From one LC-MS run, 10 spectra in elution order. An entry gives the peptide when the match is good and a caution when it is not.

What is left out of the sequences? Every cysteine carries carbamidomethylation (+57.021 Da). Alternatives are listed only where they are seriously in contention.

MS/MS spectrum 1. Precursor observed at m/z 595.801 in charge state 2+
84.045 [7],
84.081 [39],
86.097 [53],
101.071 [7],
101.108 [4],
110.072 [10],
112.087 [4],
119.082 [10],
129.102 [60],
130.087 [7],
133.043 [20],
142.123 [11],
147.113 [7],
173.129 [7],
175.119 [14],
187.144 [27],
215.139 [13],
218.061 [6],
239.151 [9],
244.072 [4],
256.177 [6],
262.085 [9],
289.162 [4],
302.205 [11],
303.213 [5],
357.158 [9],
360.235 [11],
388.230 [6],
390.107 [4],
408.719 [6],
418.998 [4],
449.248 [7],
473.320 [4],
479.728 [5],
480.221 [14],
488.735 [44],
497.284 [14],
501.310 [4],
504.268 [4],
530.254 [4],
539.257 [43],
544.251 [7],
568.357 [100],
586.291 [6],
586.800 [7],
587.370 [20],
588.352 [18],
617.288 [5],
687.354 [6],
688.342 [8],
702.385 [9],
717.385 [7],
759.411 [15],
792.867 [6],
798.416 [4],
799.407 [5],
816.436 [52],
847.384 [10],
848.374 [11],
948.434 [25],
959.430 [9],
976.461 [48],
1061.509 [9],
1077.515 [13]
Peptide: ITCGGNS[+27.9949]IGRK
Confidence in the match: strong, 90%
Theoretical neutral mass: 1189.5874 Da; From protein: Ig-like domain-containing protein (A0A452SX96); Residues: 39-49
Peaks accounted for:
immonium K-NH3: 84.081
immonium L/I: 86.097
immonium K: 101.108
immonium R-NH3: 112.087
y1-H2O: 129.102
y1-NH3: 130.087
immonium C(cam): 133.043
y1: 147.113
a2: 187.144
b2: 215.139
int(CG): 218.061
int(TC): 262.085
y2: 303.213
b3-H2O: 357.158
y3: 360.235
y8++: 408.719
y4: 473.320
y9-H2O++: 479.728
y9-NH3++: 480.221
y9++: 488.735
y10-H2O++: 530.254
y10++: 539.257
precursor-H2O++: 586.800
y5: 588.352
y6: 702.385
y7: 759.411
y8-H2O: 798.416
y8-NH3: 799.407
y8: 816.436
y9-NH3: 959.430
y9: 976.461
y10: 1077.515

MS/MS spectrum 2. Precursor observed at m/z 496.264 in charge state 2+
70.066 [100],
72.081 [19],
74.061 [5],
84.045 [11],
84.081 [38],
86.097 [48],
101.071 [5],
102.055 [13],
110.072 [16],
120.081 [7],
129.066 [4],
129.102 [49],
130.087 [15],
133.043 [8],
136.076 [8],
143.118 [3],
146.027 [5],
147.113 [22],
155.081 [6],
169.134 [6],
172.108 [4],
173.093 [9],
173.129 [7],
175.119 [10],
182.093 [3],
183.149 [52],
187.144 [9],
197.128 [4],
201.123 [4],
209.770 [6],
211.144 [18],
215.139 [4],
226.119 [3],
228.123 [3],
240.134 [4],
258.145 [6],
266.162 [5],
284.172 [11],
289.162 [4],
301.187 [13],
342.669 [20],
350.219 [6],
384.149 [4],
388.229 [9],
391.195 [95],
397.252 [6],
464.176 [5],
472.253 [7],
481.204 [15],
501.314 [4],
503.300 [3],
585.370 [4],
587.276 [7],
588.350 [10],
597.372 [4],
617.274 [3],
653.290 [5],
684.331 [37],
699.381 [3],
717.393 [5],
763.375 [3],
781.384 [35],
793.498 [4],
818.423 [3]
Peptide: PLPPDGNPGK
Confidence in the match: very strong, 99%
Theoretical neutral mass: 990.5134 Da; From protein: Hemopexin (HPX, A0A452SJY2); Residues: 25-34
Peaks accounted for:
immonium P: 70.066
immonium K-NH3: 84.081
immonium L/I: 86.097
y1-H2O: 129.102
y1-NH3: 130.087
y1: 147.113
int(PG): 155.081
a2: 183.149
b2: 211.144
y3: 301.187
y7++: 342.669
int(PDGN): 384.149
y8++: 391.195
y5: 472.253
int(PPDGN): 481.204
y6: 587.276
y7: 684.331
y8-H2O: 763.375
y8: 781.384

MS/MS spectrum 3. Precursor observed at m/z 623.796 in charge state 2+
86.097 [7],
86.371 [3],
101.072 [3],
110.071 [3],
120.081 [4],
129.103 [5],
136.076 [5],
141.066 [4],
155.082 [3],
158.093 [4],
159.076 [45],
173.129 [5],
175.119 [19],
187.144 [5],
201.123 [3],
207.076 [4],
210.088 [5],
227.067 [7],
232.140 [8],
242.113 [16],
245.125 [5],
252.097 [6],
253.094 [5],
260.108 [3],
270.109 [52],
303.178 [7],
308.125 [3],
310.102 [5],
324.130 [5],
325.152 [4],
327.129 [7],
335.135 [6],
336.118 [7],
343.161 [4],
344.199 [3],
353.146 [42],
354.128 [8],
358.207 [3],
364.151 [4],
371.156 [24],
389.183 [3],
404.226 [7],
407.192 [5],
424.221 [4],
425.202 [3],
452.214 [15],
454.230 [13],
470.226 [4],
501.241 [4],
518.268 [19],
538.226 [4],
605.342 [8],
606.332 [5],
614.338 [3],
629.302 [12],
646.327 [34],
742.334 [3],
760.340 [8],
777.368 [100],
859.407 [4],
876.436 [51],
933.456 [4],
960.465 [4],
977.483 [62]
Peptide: [+26.0157]-DQTVMQNTAGR
Confidence in the match: moderate, 80%
Other contenders: other (very weak, 20%)
Peaks accounted for:
immonium Q: 101.072
y1-NH3: 158.093
int(TV-CO): 173.129
y1: 175.119
int(TV): 201.123
y2: 232.140
a2: 242.113
b2-H2O: 252.097
int(MQ): 260.108
b2: 270.109
y3: 303.178
a3: 343.161
b3-H2O: 353.146
b3-NH3: 354.128
b3: 371.156
y7++: 389.183
y4: 404.226
b4-H2O: 452.214
b4: 470.226
y5-NH3: 501.241
y5: 518.268
y6-NH3: 629.302
y6: 646.327
y7-NH3: 760.340
y7: 777.368
y8-NH3: 859.407
y8: 876.436
y9-NH3: 960.465
y9: 977.483

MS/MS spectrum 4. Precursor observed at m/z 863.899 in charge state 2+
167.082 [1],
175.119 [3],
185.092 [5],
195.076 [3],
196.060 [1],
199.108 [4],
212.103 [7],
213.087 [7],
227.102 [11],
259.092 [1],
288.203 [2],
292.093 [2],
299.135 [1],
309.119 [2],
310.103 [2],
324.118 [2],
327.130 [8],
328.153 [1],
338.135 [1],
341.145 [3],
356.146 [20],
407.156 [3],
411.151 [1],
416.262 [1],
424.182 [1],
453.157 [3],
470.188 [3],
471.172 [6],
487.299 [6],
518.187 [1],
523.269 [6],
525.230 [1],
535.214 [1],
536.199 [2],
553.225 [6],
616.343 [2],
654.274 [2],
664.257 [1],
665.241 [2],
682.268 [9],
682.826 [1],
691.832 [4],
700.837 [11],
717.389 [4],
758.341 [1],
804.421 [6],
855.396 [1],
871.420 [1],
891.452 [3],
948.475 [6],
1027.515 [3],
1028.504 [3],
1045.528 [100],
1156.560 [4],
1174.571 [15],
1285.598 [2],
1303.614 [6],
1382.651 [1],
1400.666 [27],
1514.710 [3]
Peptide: DPNPEEPGSSTEAQIR
Confidence in the match: very strong, 99%
Theoretical neutral mass: 1725.7806 Da
Peaks accounted for:
y1: 175.119
a2: 185.092
b2-H2O: 195.076
int(PE-CO): 199.108
int(PN): 212.103
b2: 213.087
int(PE): 227.102
int(EE): 259.092
y2: 288.203
a3: 299.135
b3-H2O: 309.119
b3-NH3: 310.103
b3: 327.130
int(PEE-H2O): 338.135
int(NPE): 341.145
int(PEE): 356.146
b4-NH3: 407.156
y3: 416.262
b4: 424.182
int(NPEE): 470.188
y4: 487.299
y10++: 523.269
a5: 525.230
b5-H2O: 535.214
b5-NH3: 536.199
b5: 553.225
y5: 616.343
a6: 654.274
b6-H2O: 664.257
b6-NH3: 665.241
b6: 682.268
y13-H2O++: 691.832
y13++: 700.837
y6: 717.389
y7: 804.421
y8: 891.452
y9: 948.475
y10-H2O: 1027.515
y10-NH3: 1028.504
y10: 1045.528
y11-H2O: 1156.560
y11: 1174.571
y12-H2O: 1285.598
y12: 1303.614
y13-H2O: 1382.651
y13: 1400.666
y14: 1514.710

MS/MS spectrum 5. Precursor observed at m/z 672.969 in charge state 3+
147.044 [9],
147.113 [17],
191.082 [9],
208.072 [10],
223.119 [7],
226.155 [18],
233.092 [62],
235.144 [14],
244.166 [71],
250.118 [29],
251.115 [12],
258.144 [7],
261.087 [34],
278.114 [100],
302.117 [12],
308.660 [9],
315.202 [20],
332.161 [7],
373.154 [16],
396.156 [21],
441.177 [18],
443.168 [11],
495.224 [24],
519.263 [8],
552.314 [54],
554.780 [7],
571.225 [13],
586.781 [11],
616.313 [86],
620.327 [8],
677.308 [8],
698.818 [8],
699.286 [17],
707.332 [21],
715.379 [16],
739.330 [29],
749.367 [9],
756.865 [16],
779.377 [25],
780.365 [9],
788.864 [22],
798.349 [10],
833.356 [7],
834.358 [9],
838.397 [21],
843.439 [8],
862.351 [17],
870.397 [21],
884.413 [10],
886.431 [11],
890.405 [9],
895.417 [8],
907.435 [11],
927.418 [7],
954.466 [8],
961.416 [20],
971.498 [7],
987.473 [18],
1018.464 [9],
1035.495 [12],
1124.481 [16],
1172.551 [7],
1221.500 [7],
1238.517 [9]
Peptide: YNYVSW[+31.9898]HQQYPGM[+15.9949]APK
Confidence in the match: weak, 60%
Other contenders: YNYVSW[+31.9898]HQQYP[+15.9949]GMAPK (very weak, 25%)
Peaks accounted for for the first candidate:
y1: 147.113
y2-H2O: 226.155
y2: 244.166
a2: 250.118
b2-NH3: 261.087
b2: 278.114
int(PGM[+15.9949]): 302.117
y6++: 308.660
y3: 315.202
int(PGM[+15.9949]A): 373.154
b3: 441.177
int(SW[+31.9898]H): 443.168
y5: 519.263
y6-CH4SO: 552.314
y10-CH4SO++: 554.780
int(SW[+31.9898]HQ): 571.225
y10++: 586.781
y6: 616.313
y12-CH4SO++: 707.332
y7-CH4SO: 715.379
y12++: 739.330
y13-CH4SO++: 756.865
y7: 779.377
y13++: 788.864
y14-CH4SO++: 838.397
y8-CH4SO: 843.439
y14++: 870.397
y8-NH3: 890.405
y15-CH4SO++: 895.417
y8: 907.435
y15++: 927.418
y9-CH4SO: 971.498
y9-NH3: 1018.464
y9: 1035.495
y10: 1172.551
b9-NH3: 1221.500
b9: 1238.517

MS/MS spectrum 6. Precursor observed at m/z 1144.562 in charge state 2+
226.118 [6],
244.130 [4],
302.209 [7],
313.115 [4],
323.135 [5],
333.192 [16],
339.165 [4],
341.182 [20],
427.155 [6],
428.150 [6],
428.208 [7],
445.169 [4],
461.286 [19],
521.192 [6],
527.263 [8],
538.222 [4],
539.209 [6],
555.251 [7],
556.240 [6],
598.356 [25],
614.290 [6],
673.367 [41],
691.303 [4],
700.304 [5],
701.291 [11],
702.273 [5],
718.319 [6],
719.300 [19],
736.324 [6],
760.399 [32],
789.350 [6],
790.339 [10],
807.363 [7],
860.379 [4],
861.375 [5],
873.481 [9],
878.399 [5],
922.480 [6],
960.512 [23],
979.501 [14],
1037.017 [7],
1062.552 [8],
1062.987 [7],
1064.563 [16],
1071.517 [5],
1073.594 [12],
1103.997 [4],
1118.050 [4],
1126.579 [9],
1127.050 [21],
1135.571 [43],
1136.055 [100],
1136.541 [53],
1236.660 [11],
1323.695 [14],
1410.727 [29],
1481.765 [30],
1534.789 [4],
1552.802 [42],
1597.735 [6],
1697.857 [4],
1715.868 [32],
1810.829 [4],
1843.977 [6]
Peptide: QSN[+0.9840]NKYAASSYLSLSPDKWK
Confidence in the match: strong, 95%
Other contenders: QSNN[+0.9840]KYAASSYLSLSPDKWK (very weak, 5%)
Theoretical neutral mass: 2287.1121 Da
Peaks accounted for for the first candidate:
int(DK): 244.130
b3-H2O: 313.115
y2: 333.192
int(PDK): 341.182
b4-H2O: 427.155
b4: 445.169
y3: 461.286
int(PDKW): 527.263
b5-H2O: 555.251
b5-NH3: 556.240
y5: 673.367
b6-H2O: 718.319
b6-NH3: 719.300
b6: 736.324
y6: 760.399
b7-H2O: 789.350
b7-NH3: 790.339
b7: 807.363
b8-NH3: 861.375
y7: 873.481
b8: 878.399
y16++: 922.480
y8: 960.512
y17++: 979.501
y18++: 1037.017
b19-NH3++: 1062.987
b19++: 1071.517
y9: 1073.594
precursor-H2O++: 1135.571
precursor-NH3++: 1136.055
y10: 1236.660
y11: 1323.695
y12: 1410.727
y13: 1481.765
y14-H2O: 1534.789
y14: 1552.802
b15-H2O: 1597.735
y15-H2O: 1697.857
y15: 1715.868
b17-NH3: 1810.829
y16: 1843.977

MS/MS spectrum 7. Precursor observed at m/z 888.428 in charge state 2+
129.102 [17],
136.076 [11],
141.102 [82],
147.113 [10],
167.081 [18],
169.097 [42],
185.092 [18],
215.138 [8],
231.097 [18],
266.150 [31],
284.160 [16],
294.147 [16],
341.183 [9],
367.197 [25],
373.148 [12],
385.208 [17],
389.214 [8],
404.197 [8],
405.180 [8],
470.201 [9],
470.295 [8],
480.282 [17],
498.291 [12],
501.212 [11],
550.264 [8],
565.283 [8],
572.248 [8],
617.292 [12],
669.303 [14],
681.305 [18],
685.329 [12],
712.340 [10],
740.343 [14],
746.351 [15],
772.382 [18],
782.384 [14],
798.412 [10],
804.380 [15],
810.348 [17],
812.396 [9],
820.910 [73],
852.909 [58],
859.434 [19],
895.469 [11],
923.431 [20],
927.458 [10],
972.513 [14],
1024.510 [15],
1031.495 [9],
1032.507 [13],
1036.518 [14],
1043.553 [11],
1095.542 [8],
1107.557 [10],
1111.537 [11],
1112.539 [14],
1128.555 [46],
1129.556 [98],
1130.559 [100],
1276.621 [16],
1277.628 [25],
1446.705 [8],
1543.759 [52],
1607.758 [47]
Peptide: APPGW[+31.9898]QALLEMQQM[+15.9949]K
Confidence in the match: strong, 85%
Other contenders: other (very weak, 15%)
Theoretical neutral mass: 1774.8382 Da
Peaks accounted for:
y1-H2O: 129.102
a2: 141.102
y1: 147.113
b2: 169.097
b3: 266.150
y2: 294.147
int(PGW[+31.9898]): 373.148
y3-H2O: 404.197
y3-NH3: 405.180
int(PPGW[+31.9898]): 470.201
int(PGW[+31.9898]Q): 501.212
y4: 550.264
int(PGW[+31.9898]QA): 572.248
b6: 669.303
y5: 681.305
int(PGW[+31.9898]QAL): 685.329
a7: 712.340
b7: 740.343
y6-CH4SO: 746.351
y13-CH4SO++: 772.382
y13++: 804.380
y6: 810.348
y14-CH4SO++: 820.910
y14++: 852.909
y7-CH4SO: 859.434
y7: 923.431
y8-CH4SO: 972.513
y8: 1036.518
y9-CH4SO: 1043.553
b10: 1095.542
y9: 1107.557
y12-CH4SO: 1446.705
y13-CH4SO: 1543.759
y13: 1607.758

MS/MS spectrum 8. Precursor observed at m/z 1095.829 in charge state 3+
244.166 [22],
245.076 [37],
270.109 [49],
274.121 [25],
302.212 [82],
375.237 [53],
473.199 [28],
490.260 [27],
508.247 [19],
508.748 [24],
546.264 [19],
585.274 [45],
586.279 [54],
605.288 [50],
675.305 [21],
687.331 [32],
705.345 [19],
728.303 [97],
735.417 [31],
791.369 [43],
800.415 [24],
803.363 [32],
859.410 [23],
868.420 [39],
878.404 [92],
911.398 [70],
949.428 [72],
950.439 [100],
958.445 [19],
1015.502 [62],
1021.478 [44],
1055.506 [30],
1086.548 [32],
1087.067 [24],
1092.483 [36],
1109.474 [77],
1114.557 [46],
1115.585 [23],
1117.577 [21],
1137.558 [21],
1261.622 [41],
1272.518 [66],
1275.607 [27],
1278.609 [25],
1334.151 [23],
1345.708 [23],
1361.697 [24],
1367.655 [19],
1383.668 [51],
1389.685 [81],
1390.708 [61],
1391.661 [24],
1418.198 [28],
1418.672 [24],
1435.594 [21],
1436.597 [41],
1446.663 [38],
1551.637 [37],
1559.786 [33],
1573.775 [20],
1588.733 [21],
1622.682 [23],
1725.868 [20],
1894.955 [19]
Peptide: SGSSATLTITGLQAEDEADYYCASWDDSLR as its M+3 isotope
Confidence in the match: strong, 90%
Theoretical neutral mass: 3281.4306 Da; From protein: Ig-like domain-containing protein (A0A452TR36); Residues: 68-97
Peaks accounted for:
y3: 375.237
b6-H2O: 473.199
y4: 490.260
b7-H2O: 586.279
y5: 605.288
b8-H2O: 687.331
b8: 705.345
y6: 791.369
b9-H2O: 800.415
y7: 878.404
y8: 949.428
y8 iso1: 950.439
y9: 1109.474
y10: 1272.518
y11: 1435.594
y11 iso1: 1436.597

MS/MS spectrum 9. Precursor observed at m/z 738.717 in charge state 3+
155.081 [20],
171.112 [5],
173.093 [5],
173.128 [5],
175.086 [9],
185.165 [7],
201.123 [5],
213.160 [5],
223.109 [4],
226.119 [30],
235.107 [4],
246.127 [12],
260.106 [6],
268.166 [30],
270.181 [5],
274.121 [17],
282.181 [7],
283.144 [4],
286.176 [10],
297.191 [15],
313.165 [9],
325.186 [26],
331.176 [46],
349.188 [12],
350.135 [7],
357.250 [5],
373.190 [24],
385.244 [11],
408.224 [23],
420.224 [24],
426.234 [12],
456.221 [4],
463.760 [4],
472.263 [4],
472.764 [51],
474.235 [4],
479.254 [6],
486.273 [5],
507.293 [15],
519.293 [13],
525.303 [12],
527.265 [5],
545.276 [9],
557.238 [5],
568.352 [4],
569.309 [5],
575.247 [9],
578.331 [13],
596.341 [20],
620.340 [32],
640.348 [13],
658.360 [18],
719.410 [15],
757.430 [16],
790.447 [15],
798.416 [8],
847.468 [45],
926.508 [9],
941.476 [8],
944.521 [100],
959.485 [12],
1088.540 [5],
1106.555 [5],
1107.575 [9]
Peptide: no peptide assigned

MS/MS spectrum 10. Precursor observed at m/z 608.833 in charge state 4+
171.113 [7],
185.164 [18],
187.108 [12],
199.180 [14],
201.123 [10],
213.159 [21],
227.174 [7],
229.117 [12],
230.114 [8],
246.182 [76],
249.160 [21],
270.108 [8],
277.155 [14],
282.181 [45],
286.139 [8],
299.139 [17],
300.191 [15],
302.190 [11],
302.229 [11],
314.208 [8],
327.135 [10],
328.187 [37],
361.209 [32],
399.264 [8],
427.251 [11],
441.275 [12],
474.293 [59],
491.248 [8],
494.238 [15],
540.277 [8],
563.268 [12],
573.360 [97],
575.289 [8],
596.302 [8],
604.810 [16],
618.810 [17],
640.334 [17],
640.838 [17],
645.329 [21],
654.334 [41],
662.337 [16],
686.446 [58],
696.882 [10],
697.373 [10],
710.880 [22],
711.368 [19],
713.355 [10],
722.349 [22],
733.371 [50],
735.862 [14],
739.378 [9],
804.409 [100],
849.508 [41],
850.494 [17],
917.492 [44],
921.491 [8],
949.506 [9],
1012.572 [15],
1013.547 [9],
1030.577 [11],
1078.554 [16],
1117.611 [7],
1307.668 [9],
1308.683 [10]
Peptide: unidentified

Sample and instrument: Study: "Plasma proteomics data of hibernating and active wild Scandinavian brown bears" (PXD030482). organism=Ursus arctos arctos. Experimental condition: material: blood plasma (EDTA); extract: 50K MWCO filter permeate. Cleavage enzyme: trypsin. The peptide ions were fragmented by HCD; the mass spectrometer was Q Exactive HF.